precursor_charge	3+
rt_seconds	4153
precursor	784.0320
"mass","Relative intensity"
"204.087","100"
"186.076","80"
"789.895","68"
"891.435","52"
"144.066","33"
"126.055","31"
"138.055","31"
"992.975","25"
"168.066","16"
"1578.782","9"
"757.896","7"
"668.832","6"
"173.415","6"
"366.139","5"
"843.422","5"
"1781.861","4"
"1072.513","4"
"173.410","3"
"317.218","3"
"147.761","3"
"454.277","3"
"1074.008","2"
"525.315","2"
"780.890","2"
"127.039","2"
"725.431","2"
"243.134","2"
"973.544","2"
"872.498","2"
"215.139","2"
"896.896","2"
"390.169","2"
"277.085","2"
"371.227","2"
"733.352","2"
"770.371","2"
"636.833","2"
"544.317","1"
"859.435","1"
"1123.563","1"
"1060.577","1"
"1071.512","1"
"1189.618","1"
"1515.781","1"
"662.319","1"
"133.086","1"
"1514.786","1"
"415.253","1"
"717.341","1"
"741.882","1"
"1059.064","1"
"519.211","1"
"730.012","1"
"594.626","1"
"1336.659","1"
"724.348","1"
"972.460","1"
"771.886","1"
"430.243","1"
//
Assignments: 317.218 -> y3 +GLK; 454.277 -> y4 +H; 525.315 -> y5 +A; 725.431 -> y7 +SL; 872.498 -> y8 +F; 973.544 -> y9 +T; 1060.577 -> y10 +S; 1189.618 -> y11 +E; 1336.659 -> y12 +M[Oxidation]; 668.832 -> y12++; 733.352 -> y13++ +E; 243.134 -> b2 +IE; 390.169 -> b3 +M[Oxidation]; 519.211 -> b4 +E; 636.833 -> y12-CH4SO++; 724.348 -> y13-H2O++; 215.139 -> a2; 138.055 -> oxonium HexNAc fragment; 144.066 -> oxonium HexNAc fragment; 168.066 -> oxonium HexNAc-2H2O; 186.076 -> oxonium HexNAc-H2O; 204.087 -> oxonium HexNAc; 366.139 -> oxonium HexHexNAc; 594.626 -> Y1+++; 789.895 -> Y0++; 891.435 -> Y1++; 1578.782 -> Y0; 1781.861 -> Y1; 277.085 -> int. EM[Oxidation]
Possible sequences:
* IEM[Oxidation]ESTFSLAHGLK plus O-linked sugar of composition HexNAc3Hex1 (+771.291 Da), site not determined, 90%

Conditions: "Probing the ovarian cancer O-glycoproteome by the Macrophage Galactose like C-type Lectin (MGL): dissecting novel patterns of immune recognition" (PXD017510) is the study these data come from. Sampled organism(s): Homo sapiens. Recorded for this sample: strain: OVCAR-3; material: total cell lysate; genotype: COSMC knockout (SimpleCell); medium: RPMI 1640 with 10% fetal calf serum; health: ovarian cancer; extract: VVA lectin weak affinity chromatography Tn-glycopeptide enrichment. The enzyme used for digestion was trypsin. Instrument and fragmentation method: Orbitrap Fusion, HCD.